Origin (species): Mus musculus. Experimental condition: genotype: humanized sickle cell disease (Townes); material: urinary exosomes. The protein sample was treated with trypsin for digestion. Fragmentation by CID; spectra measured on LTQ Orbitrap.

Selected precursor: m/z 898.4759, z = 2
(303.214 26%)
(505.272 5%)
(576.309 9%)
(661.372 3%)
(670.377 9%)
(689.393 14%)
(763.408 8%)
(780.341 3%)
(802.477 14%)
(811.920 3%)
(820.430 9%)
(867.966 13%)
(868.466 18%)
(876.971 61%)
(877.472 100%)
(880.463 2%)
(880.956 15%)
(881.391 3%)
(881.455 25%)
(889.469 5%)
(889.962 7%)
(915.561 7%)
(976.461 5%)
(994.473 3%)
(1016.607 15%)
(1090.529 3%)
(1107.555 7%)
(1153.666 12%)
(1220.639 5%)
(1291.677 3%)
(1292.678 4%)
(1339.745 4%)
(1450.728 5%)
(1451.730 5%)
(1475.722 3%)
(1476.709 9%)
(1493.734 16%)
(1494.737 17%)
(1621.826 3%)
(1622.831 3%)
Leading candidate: (carb)-INGEWHTIILASDKR
Conf.: 0.85
Elemental formula: C79H126N24O24
Order not fixed by the main ion series: G3-E4, S12-D13
Peak assignments: 303.214 is y2; 505.272 is y4; 576.309 is y5; 689.393 is y6; 802.477 is y7; 915.561 is y8; 1016.607 is y9; 1153.666 is y10; 1339.745 is y11; 670.377 is y11^2+; 763.408 is y13^2+; 820.430 is y14^2+; 780.341 is b6; 881.391 is b7; 994.473 is b8; 1107.555 is b9; 1220.639 is b10; 1291.677 is b11; 1493.734 is b13; 1621.826 is b14; 661.372 is y11-H2O^2+; 1622.831 is y14-NH3; 811.920 is y14-NH3^2+; 976.461 is b8-H2O; 1090.529 is b9-NH3; 1475.722 is b13-H2O; 1476.709 is b13-NH3; 889.469 is p-H2O^2+; 889.962 is p-NH3^2+; 1292.678 is b11 isotope; 1494.737 is b13 isotope